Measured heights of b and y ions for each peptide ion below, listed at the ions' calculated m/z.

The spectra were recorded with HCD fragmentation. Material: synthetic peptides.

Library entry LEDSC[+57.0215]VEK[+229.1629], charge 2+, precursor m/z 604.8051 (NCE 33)
243.134 (260) [b(2)]
358.161 (170) [b(3)]
376.276 (480) [y(1)]
505.318 (1000) [y(2)]
604.387 (460) [y(3)]
764.417 (320) [y(4)]
851.449 (200) [y(5)]
966.476 (420) [y(6)]

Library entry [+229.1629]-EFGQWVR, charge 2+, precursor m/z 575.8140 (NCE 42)
175.119 (1000) [y(1)]
274.187 (110) [y(2)]
359.213 (440) [b(1)]
460.267 (60) [y(3)]
506.281 (200) [b(2)]
563.303 (410) [b(3)]
588.325 (30) [y(4)]
645.347 (100) [y(5)]
691.361 (940) [b(4)]
792.415 (250) [y(6)]
877.441 (140) [b(5)]

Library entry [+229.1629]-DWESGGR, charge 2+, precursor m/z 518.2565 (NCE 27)
175.119 (330) [y(1)]
232.140 (20) [y(2)]
289.162 (60) [y(3)]
345.197 (660) [b(1)]
376.194 (750) [y(4)]
505.237 (100) [y(5)]
531.276 (200) [b(2)]
660.319 (820) [b(3)]
691.316 (1000) [y(6)]
747.351 (270) [b(4)]
804.373 (280) [b(5)]
861.394 (420) [b(6)]

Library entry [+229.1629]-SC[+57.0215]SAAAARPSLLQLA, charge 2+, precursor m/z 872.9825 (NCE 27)
317.202 (110) [b(1)]
331.198 (40) [y(3)]
477.233 (70) [b(2)]
502.761 (120) [b(8)++]
564.265 (80) [b(3)]
635.302 (130) [b(4)]
651.345 (80) [b(11)++]
706.339 (110) [b(5)]
707.887 (140) [b(12)++]
741.451 (140) [y(7)]
771.917 (830) [b(13)++]
777.376 (90) [b(6)]
828.459 (1000) [b(14)++]
848.413 (80) [b(7)]
968.589 (40) [y(9)]
1004.514 (110) [b(8)]
1039.626 (80) [y(10)]
1110.663 (70) [y(11)]
1428.763 (80) [y(14)]

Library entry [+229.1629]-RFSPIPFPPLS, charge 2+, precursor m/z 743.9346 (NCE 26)
316.187 (50) [y(3)]
386.271 (20) [b(1)]
413.239 (990) [y(4)]
415.758 (40) [b(5)++]
464.284 (50) [b(6)++]
537.819 (260) [b(7)++]
560.308 (30) [y(5)]
586.345 (360) [b(8)++]
620.372 (30) [b(3)]
634.871 (100) [b(9)++]
657.361 (160) [y(6)]
691.413 (410) [b(10)++]
830.509 (390) [b(5)]
867.497 (20) [y(8)]
927.561 (20) [b(6)]
1074.630 (1000) [b(7)]

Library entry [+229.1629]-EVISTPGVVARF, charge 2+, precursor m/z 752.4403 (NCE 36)
166.086 (20) [y(1)]
322.187 (50) [y(2)]
359.213 (1000) [b(1)]
393.224 (70) [y(3)]
458.281 (790) [b(2)]
492.293 (60) [y(4)]
571.365 (510) [b(3)]
591.361 (20) [y(5)]
648.383 (50) [y(6)]
658.397 (430) [b(4)]
669.901 (260) [b(11)++]
745.436 (590) [y(7)]
759.445 (690) [b(5)]
846.483 (180) [y(8)]
913.519 (530) [b(7)]
933.515 (590) [y(9)]
1012.588 (330) [b(8)]
1046.599 (560) [y(10)]
1111.656 (110) [b(9)]
1145.668 (560) [y(11)]
1182.693 (70) [b(10)]

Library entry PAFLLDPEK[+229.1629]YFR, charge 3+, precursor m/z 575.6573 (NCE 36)
169.097 (250) [b(2)]
175.119 (60) [y(1)]
316.166 (140) [b(3)]
421.758 (60) [y(4)++]
429.250 (30) [b(4)]
534.806 (1000) [y(6)++]
592.319 (60) [y(7)++]
648.861 (120) [y(8)++]
705.403 (110) [y(9)++]
778.937 (160) [y(10)++]
814.456 (120) [y(11)++]
1068.604 (80) [y(6)]
1183.631 (30) [y(7)]
1296.715 (10) [y(8)]

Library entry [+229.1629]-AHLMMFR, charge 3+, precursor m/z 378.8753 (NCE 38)
175.119 (380) [y(1)]
219.637 (210) [b(2)++]
276.179 (40) [b(3)++]
301.207 (1000) [b(1)]
322.187 (140) [y(2)]
438.266 (950) [b(2)]
453.228 (380) [y(3)]
551.350 (60) [b(3)]
584.268 (440) [y(4)]
697.352 (80) [y(5)]

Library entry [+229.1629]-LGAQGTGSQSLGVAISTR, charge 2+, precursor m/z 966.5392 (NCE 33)
175.119 (510) [y(1)]
276.167 (120) [y(2)]
343.254 (1000) [b(1)]
363.199 (370) [y(3)]
400.276 (450) [b(2)]
471.313 (690) [b(3)]
476.283 (180) [y(4)]
547.320 (380) [y(5)]
599.371 (720) [b(4)]
646.388 (90) [y(6)]
656.393 (220) [b(5)]
703.410 (320) [y(7)]
757.441 (280) [b(6)]
814.462 (120) [b(7)]
816.494 (120) [y(8)]
901.494 (180) [b(8)]
903.526 (230) [y(9)]
1029.553 (210) [b(9)]
1031.584 (100) [y(10)]
1116.585 (150) [b(10)]
1118.616 (100) [y(11)]
1175.638 (260) [y(12)]
1229.669 (170) [b(11)]
1276.686 (130) [y(13)]
1286.690 (150) [b(12)]
1333.707 (400) [y(14)]
1385.759 (170) [b(13)]
1456.796 (110) [b(14)]
1461.766 (180) [y(15)]
1532.803 (80) [y(16)]
1569.880 (80) [b(15)]
1589.824 (450) [y(17)]

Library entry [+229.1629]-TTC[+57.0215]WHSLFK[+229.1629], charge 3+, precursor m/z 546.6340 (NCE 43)
331.218 (180) [b(1)]
376.276 (790) [y(1)]
430.763 (30) [y(5)++]
432.266 (360) [b(2)]
458.221 (120) [b(5)++]
501.737 (180) [b(6)++]
523.344 (710) [y(2)]
592.296 (1000) [b(3)]
636.428 (340) [y(3)]
723.460 (540) [y(4)]
778.376 (310) [b(4)]
860.519 (50) [y(5)]
915.434 (10) [b(5)]

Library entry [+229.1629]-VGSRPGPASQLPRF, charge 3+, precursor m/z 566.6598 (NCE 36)
166.086 (160) [y(1)]
315.200 (570) [b(4)++]
322.187 (60) [y(2)]
329.239 (210) [b(1)]
386.260 (80) [b(2)]
392.237 (80) [b(6)++]
419.240 (240) [y(3)]
458.256 (180) [y(8)++]
473.292 (160) [b(3)]
476.282 (110) [b(8)++]
519.798 (120) [b(9)++]
532.324 (200) [y(4)]
535.293 (250) [y(10)++]
583.828 (1000) [b(10)++]
629.393 (50) [b(4)]
640.370 (600) [b(11)++]
660.383 (120) [y(5)]
685.370 (180) [y(13)++]
688.896 (100) [b(12)++]
747.415 (340) [y(6)]
818.452 (190) [y(7)]
915.505 (190) [y(8)]
972.526 (140) [y(9)]
1069.579 (310) [y(10)]